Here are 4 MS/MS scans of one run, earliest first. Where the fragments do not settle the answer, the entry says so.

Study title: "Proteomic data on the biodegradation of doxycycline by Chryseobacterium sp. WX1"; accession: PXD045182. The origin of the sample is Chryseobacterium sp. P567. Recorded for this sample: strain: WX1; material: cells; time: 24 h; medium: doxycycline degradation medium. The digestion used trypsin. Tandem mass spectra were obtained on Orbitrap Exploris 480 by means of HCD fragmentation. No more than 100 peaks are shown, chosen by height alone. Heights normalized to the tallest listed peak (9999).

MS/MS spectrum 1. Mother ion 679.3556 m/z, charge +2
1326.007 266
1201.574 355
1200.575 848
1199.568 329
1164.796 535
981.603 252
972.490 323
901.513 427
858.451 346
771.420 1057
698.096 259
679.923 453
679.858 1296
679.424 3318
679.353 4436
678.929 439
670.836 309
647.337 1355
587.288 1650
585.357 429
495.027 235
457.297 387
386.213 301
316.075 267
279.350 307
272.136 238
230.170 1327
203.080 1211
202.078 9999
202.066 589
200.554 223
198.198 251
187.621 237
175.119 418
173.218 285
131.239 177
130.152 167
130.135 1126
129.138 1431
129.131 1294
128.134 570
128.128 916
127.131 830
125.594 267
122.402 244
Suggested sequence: [+229.1629]-QVQAN[+0.9840]SNPNR
ID confidence: 0.99
Molecular formula: C52[13C]4H93N18[15N]O20
Precursor mass error: +1.3 ppm
Source protein: Polysaccharide export protein (EU348_16760, A0A411DQV3)
Assignments: 175.119 = y1, 386.213 = y3, 587.288 = y5, 457.297 = b2, 585.357 = b3, 771.420 = b5, 858.451 = b6, 972.490 = b7, 272.136 = y2-NH3, 670.836 = precursor-NH3^2, 679.353 = precursor^2, 230.170 = cleaved tag, 127.131 = tag reporter, 128.128 = tag reporter, 128.134 = tag reporter, 129.131 = tag reporter, 129.138 = tag reporter, 130.135 = tag reporter, 679.858 = precursor^2+i

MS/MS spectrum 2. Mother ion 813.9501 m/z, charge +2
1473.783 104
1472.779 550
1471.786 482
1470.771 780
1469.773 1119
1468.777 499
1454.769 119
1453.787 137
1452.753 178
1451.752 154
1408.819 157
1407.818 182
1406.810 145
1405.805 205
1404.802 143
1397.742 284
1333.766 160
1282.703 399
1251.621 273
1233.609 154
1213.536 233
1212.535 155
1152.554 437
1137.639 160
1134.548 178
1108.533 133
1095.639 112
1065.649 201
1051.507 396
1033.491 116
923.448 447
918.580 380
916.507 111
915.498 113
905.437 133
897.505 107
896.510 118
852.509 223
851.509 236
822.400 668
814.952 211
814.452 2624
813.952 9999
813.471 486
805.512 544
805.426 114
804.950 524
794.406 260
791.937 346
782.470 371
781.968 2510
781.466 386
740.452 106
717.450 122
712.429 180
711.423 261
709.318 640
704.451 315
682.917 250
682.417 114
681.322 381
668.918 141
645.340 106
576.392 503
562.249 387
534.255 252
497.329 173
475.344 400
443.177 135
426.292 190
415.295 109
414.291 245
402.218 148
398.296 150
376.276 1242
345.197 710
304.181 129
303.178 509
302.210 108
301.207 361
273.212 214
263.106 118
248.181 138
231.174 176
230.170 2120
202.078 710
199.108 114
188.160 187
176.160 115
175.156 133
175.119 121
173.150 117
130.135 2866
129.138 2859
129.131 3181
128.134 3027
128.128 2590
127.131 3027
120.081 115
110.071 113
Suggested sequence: [+229.1629]-N[+0.9840]GC[+57.0215]FLTQTVK[+229.1629]
ID confidence: 0.99
Molecular formula: C66[13C]8H121N15[15N]2O21S
Precursor mass error: +0.2 ppm
Source protein: Gliding motility-associated C-terminal domain-containing protein (EU348_01685, A0A411DHS2)
Assignments: 376.276 = y1, 475.344 = y2, 576.392 = y3, 704.451 = y4, 918.580 = y6, 1065.649 = y7, 1282.703 = y9, 345.197 = b1, 402.218 = b2, 562.249 = b3, 709.318 = b4, 822.400 = b5, 923.448 = b6, 1051.507 = b7, 1152.554 = b8, 1251.621 = b9, 905.437 = b6-H2O, 1033.491 = b7-H2O, 1134.548 = b8-H2O, 1233.609 = b9-H2O, 534.255 = a3, 681.322 = a4, 794.406 = a5, 804.950 = precursor-H2O^2, 813.952 = precursor^2, 120.081 = imm(F), 230.170 = cleaved tag, 127.131 = tag reporter, 128.128 = tag reporter, 128.134 = tag reporter, 129.131 = tag reporter, 129.138 = tag reporter, 130.135 = tag reporter, 231.174 = cleaved tag+i, 814.452 = precursor^2+i, 814.952 = precursor^2+2i

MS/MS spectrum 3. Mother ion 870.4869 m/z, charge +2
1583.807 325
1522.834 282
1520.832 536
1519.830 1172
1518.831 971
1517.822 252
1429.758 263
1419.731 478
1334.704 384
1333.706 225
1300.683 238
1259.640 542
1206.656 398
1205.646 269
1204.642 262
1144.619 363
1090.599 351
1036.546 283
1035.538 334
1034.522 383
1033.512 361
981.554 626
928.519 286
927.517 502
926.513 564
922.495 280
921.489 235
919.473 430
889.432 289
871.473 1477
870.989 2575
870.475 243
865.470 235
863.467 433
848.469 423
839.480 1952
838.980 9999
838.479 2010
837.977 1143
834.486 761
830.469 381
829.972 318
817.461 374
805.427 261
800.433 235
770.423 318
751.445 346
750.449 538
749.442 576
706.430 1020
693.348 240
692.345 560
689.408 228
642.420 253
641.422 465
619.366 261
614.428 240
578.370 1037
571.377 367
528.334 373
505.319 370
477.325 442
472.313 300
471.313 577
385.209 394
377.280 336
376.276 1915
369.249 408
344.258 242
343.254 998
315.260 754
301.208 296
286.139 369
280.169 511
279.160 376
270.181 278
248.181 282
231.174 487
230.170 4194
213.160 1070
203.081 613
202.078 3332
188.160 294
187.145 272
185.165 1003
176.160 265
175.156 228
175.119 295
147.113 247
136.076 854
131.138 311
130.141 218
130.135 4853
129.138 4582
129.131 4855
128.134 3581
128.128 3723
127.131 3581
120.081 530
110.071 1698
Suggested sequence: [+229.1629]-IQGLSM[+15.9949]DIMEK[+229.1629] via the M+1 peak
ID confidence: 0.70
Assignments: 376.276 = y1, 505.319 = y2, 749.442 = y4, 343.254 = b1, 471.313 = b2, 528.334 = b3, 641.422 = b4, 1204.642 = y9-CH4SO, 926.513 = b7-CH4SO, 315.260 = a1, 837.977 = precursor-CH4SO^2, 230.170 = cleaved tag, 127.131 = tag reporter, 128.128 = tag reporter, 128.134 = tag reporter, 129.131 = tag reporter, 129.138 = tag reporter, 130.135 = tag reporter, 130.141 = tag reporter, 131.138 = tag reporter, 231.174 = cleaved tag+i, 344.258 = b1+i, 377.280 = y1+i, 472.313 = b2+i, 642.420 = b4+i, 750.449 = y4+i, 838.479 = precursor-CH4SO^2+i, 927.517 = b7-CH4SO+i, 928.519 = b7-CH4SO+2i, 1205.646 = y9-CH4SO+i, 1206.656 = y9-CH4SO+2i

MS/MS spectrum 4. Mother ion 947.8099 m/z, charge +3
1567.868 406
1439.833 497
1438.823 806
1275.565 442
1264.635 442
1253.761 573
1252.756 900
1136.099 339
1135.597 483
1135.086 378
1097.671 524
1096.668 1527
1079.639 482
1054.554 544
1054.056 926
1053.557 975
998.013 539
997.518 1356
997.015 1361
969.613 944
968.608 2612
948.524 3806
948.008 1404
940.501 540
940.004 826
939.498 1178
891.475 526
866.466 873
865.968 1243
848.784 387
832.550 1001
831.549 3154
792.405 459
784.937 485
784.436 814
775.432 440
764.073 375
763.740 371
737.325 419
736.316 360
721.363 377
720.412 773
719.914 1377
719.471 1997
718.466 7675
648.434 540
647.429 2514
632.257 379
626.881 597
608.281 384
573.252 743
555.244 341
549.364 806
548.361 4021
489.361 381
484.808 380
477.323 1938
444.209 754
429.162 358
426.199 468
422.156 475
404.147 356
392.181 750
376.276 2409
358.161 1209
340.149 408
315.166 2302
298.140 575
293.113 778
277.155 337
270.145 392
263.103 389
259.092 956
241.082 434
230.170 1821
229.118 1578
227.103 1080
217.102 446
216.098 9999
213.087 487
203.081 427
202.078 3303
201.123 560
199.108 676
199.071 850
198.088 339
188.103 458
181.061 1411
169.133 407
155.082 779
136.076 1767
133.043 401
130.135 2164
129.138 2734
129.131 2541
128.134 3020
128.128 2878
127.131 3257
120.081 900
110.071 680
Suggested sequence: SQVEEYLDFYEGEGVQHIAVATK[+229.1629]
ID confidence: 0.99
Molecular formula: C125[13C]4H194N29[15N]O42
Precursor mass error: +0.3 ppm
Assignments: 376.276 = y1, 477.323 = y2, 548.361 = y3, 647.429 = y4, 718.466 = y5, 831.549 = y6, 968.608 = y7, 484.808 = y7^2, 1096.668 = y8, 1252.756 = y10, 626.881 = y10^2, 1438.823 = y12, 719.914 = y12^2, 1567.868 = y13, 784.436 = y13^2, 865.968 = y14^2, 939.498 = y15^2, 997.015 = y16^2, 1053.557 = y17^2, 1135.086 = y18^2, 216.098 = b2, 315.166 = b3, 444.209 = b4, 573.252 = b5, 736.316 = b6, 1079.639 = y8-NH3, 775.432 = y13-H2O^2, 198.088 = b2-H2O, 199.071 = b2-NH3, 298.140 = b3-NH3, 426.199 = b4-H2O, 555.244 = b5-H2O, 188.103 = a2, 201.123 = int VE-CO, 229.118 = int VE, 241.082 = int EE-H2O, 259.092 = int EE, 263.103 = int DF, 277.155 = int YL, 293.113 = int EY, 340.149 = int VEE-H2O, 358.161 = int VEE, 392.181 = int YLD, 404.147 = int EEY-H2O, 422.156 = int EEY, 110.071 = imm(H), 120.081 = imm(F), 136.076 = imm(Y), 230.170 = cleaved tag, 127.131 = tag reporter, 128.128 = tag reporter, 128.134 = tag reporter, 129.131 = tag reporter, 129.138 = tag reporter, 130.135 = tag reporter, 217.102 = b2+i, 549.364 = y3+i, 648.434 = y4+i, 719.471 = y5+i, 720.412 = y12^2+i, 784.937 = y13^2+i, 832.550 = y6+i, 866.466 = y14^2+i, 940.004 = y15^2+i, 940.501 = y15^2+2i, 969.613 = y7+i, 997.518 = y16^2+i, 998.013 = y16^2+2i, 1054.056 = y17^2+i, 1054.554 = y17^2+2i, 1097.671 = y8+i, 1135.597 = y18^2+i, 1136.099 = y18^2+2i, 1253.761 = y10+i, 1439.833 = y12+i